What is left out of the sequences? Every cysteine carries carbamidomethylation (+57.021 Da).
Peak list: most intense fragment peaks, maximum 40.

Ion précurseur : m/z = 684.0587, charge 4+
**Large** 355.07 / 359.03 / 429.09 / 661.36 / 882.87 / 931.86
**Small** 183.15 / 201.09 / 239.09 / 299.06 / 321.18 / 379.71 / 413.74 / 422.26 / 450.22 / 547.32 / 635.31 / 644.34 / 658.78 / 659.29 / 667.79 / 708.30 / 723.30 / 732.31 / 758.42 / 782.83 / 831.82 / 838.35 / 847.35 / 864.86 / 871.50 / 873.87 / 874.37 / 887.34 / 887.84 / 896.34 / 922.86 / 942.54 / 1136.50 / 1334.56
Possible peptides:
- KLFGTNPIAETEES(ph)GNEKEEESSK - 95%
Formula: C111H178N29O49P
Theoretical neutral mass: 2732.2066 Da
Precursor error: -0.3 ppm
Intensity explained: 64%
Bond coverage: 10 of 23
Assigned peaks:
201.09 AE internal
321.18 y3
379.71 b7++
450.22 y4
547.32 b5
644.34 b6-NH3
661.36 b6
667.79 y12-H3PO4++
708.30 y6
732.31 y13-H3PO4++
758.42 b7
782.83 y14-H3PO4++
831.82 y14++
847.35 y15-H3PO4++
871.50 b8
882.87 y16-H3PO4++
887.34 y15-H2O++
887.84 y15-H2O++ isotope
896.34 y15++
922.86 y16-H2O++
931.86 y16++
942.54 b9
1136.50 y10
1334.56 y12-H3PO4

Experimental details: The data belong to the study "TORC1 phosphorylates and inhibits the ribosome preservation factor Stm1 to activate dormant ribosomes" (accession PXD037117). Species listed for the study: Saccharomyces cerevisiae and Homo sapiens. Cells lysed in guanidine HCl, reduced, alkylated with chloroacetamide, trypsin digested, C18 desalted, Fe(III)-IMAC phosphopeptide enrichment; EASY-nLC 1200 C18 nanoLC, Orbitrap Fusion Lumos DDA with HCD and Orbitrap MS2. Conditions of this sample: extract: phosphopeptides (Fe(III)-IMAC enrichment). Instrument: Orbitrap Fusion Lumos.